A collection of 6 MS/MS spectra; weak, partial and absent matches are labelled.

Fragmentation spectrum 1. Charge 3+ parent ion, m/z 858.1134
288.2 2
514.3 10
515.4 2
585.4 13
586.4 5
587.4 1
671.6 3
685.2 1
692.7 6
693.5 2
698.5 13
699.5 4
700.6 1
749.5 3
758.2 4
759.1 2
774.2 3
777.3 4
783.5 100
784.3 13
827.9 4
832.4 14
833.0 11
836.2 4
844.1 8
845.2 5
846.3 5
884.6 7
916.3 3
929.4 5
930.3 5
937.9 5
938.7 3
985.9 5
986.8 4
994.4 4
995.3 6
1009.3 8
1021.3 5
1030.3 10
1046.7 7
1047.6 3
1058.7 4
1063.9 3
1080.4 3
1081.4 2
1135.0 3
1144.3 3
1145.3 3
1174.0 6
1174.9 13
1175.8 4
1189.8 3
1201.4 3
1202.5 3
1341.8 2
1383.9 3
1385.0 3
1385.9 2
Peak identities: y2 = 288.2; y4 = 514.3; y5 = 585.4; y6 = 698.5; y7 = 884.6; y9 = 1058.7; y12 = 1383.9; y12^2+ = 692.7; y13^2+ = 774.2; y20^2+ = 1201.4; b9 = 1189.8; b15^2+ = 937.9; b16^2+ = 994.4; b17^2+ = 1030.3; y5 iso1 = 586.4; y6 iso1 = 699.5; y12 iso1 = 1385.0
Interpretation: [+43.0058]-KIETFLNHYPVESSWIAPELR, probability 0.50; alternatively K[+43.0058]IETFLNHYPVESSWIAPELR, probability 0.35; alternatively something else, probability 0.15
The fragments leave the site open.

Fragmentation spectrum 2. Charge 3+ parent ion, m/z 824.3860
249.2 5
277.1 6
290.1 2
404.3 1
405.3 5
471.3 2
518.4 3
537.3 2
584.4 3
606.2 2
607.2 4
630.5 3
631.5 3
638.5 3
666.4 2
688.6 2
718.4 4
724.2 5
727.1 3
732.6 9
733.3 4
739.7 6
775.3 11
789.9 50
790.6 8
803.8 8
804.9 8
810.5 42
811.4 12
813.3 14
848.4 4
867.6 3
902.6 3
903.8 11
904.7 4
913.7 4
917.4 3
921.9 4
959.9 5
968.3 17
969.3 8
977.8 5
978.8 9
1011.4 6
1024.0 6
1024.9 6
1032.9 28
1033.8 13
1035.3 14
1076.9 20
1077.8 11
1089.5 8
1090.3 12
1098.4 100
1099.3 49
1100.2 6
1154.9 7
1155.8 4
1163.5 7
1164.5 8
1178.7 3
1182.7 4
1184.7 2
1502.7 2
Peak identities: y5 = 638.5; y11^2+ = 724.2; y14^2+ = 903.8; y15^2+ = 968.3; y16^2+ = 1032.9; y17^2+ = 1098.4; y17^3+ = 732.6; b2 = 277.1; b4 = 537.3; b5 = 666.4; b10^2+ = 630.5; b14^2+ = 917.4; b16^2+ = 1024.9; a2 = 249.2
Interpretation: YLMEEDEDAYK[+43.0058]KQFSQYIK, probability 0.70; alternatively YLMEEDEDAYKK[+43.0058]QFSQYIK, probability 0.20
The fragments leave the site open.

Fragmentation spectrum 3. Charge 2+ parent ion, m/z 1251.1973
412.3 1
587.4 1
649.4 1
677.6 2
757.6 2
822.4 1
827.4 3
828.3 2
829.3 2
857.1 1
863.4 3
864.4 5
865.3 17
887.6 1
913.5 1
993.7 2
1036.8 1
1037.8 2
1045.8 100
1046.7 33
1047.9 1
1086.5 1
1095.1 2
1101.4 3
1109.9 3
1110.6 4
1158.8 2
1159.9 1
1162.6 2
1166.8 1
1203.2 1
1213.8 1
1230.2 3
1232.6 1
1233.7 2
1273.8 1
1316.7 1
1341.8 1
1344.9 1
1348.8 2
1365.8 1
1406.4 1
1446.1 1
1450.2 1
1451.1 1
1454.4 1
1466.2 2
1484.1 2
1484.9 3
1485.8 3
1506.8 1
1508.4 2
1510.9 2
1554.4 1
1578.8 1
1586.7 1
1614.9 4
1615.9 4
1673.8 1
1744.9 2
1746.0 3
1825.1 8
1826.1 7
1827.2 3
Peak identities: y13 = 1484.1; y14 = 1614.9; y19^2+ = 1045.8; y20^2+ = 1109.9; b6 = 677.6; y14 iso1 = 1615.9
Interpretation: [+57.0215]-LLQPPAPIMPLDTNWPLLTVSK, probability 0.40; alternatively something else, probability 0.60

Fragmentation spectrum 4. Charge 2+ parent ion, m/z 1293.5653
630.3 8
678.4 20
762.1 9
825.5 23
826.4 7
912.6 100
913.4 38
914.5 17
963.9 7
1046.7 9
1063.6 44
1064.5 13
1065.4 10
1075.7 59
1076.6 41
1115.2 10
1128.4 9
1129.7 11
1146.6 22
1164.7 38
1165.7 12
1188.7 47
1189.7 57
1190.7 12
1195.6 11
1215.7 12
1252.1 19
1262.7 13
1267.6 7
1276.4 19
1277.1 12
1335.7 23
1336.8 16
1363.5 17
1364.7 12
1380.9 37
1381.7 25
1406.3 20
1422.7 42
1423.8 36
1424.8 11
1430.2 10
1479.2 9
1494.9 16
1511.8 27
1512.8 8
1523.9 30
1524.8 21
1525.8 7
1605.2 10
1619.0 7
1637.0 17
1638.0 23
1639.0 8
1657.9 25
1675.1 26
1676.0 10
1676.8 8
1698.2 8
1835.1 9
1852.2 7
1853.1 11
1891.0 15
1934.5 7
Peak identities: y5 = 678.4; y6 = 825.5; y7 = 912.6; y8 = 1075.7; y9 = 1188.7; y10 = 1335.7; y11 = 1422.7; y12 = 1523.9; y13 = 1637.0; b9 = 1063.6; b10 = 1164.7; b13 = 1511.8; y13-H2O = 1619.0; b9-NH3 = 1046.7; b10-H2O = 1146.6; b13-NH3 = 1494.9; b16-H2O = 1891.0; y6 iso1 = 826.4; y7 iso1 = 913.4; b9 iso1 = 1064.5; y8 iso1 = 1076.6; b10 iso1 = 1165.7; y10 iso1 = 1336.8; y11 iso1 = 1423.8; b13 iso1 = 1512.8; y12 iso1 = 1524.8
Interpretation: [+57.0215]-SLDDSC[+57.0215]SQLTSFLYSFC[+57.0215]QQSR, probability 0.45; alternatively SLD[+57.0215]DSC[+57.0215]SQLTSFLYSFC[+57.0215]QQSR, probability 0.10; alternatively SLDD[+57.0215]SC[+57.0215]SQLTSFLYSFC[+57.0215]QQSR, probability 0.10; alternatively something else, probability 0.35
The fragments leave the site open.

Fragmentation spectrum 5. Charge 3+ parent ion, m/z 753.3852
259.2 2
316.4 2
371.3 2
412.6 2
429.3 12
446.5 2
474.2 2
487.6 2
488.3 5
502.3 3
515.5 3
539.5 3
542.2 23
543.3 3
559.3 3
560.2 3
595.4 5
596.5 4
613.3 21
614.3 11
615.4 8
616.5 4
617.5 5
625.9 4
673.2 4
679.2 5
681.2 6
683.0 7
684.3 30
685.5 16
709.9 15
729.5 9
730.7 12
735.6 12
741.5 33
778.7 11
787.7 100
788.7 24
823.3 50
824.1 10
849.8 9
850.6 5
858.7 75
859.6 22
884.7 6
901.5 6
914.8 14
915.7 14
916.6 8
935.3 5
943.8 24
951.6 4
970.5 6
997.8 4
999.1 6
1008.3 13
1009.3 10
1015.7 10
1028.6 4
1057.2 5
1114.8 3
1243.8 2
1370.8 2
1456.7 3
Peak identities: y4 = 488.3; y6 = 729.5; y8 = 901.5; y9 = 1015.7; y10 = 1114.8; y12^2+ = 681.2; y13^2+ = 730.7; y15^2+ = 787.7; y16^2+ = 823.3; y17^2+ = 858.7; y19^2+ = 943.8; y20^2+ = 1008.3; b13 = 1243.8; y8-NH3 = 884.7; y9-H2O = 997.8; y15-H2O^2+ = 778.7; y20-H2O^2+ = 999.1; b13-H2O^2+ = 613.3
Interpretation: [+43.0058]-AEEGIAAGGVMDVNTALQEVLK, probability 0.75; alternatively something else, probability 0.25

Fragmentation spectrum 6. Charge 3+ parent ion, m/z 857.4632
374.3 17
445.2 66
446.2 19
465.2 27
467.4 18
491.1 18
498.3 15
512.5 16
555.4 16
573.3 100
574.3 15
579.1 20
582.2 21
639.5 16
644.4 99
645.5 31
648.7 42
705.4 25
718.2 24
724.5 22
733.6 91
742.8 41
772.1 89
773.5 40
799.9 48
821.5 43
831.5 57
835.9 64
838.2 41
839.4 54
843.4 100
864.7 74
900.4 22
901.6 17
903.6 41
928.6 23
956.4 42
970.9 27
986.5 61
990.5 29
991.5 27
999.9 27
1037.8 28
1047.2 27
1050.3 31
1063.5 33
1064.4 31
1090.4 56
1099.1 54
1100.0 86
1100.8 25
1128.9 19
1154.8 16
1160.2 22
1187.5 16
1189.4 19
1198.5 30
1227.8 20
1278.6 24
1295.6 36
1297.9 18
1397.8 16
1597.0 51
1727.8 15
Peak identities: y3 = 374.3; y4 = 445.2; y5 = 573.3; y6 = 644.4; y8 = 843.4; y9 = 956.4; y11^2+ = 579.1; y15^2+ = 772.1; y19^2+ = 986.5; b17 = 1727.8; b17^2+ = 864.7; b18^2+ = 900.4; b20^2+ = 999.9; b21^2+ = 1063.5; b22^2+ = 1099.1; b24^2+ = 1198.5; y5-H2O = 555.4; b6-H2O = 582.2; b20-H2O^2+ = 990.5; b22-H2O^2+ = 1090.4; y4 iso1 = 446.2; y5 iso1 = 574.3; y6 iso1 = 645.5
Interpretation: [+57.0215]-AGTLTVEELGATLTSLLAQAQAQAR, probability 0.35; alternatively something else, probability 0.65

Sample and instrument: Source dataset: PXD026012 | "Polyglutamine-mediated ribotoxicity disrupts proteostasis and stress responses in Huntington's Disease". Organisms in this study: Homo sapiens and Mus musculus. The study asks how polyglutamine-expanded huntingtin disrupts translation, leading to ribosome pausing, collisions and eIF5A depletion in Huntington's disease models. Proteomics was done on isolated polysomes, including RNase-digested polysomes, and on detergent-resistant aggregate fractions from HD mouse brain and cultured cells. Proteins were cut into peptides with trypsin. Fragment m/z values are accurate only to about 0.5.